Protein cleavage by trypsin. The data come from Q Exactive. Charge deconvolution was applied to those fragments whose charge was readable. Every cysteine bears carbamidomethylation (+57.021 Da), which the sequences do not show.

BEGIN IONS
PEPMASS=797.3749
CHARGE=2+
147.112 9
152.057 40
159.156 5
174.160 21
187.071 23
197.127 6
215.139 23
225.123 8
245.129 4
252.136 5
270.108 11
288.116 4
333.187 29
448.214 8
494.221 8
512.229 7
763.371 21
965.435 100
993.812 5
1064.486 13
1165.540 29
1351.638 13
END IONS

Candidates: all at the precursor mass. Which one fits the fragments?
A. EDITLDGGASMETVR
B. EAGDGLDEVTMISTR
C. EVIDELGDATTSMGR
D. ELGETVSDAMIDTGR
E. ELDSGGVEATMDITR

Candidate D, ELGETVSDAMIDTGR.

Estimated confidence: confident, 99%
Annotation:
y3: 333.187
y4: 448.214
y7: 763.371
y9: 965.435
y10: 1064.486
y11: 1165.540
y13: 1351.638
b2-18: 225.123
b5-18: 512.229
a2: 215.139
internal-GE: 187.071
internal-MI: 245.129
internal-GET-18: 270.108
internal-GET: 288.116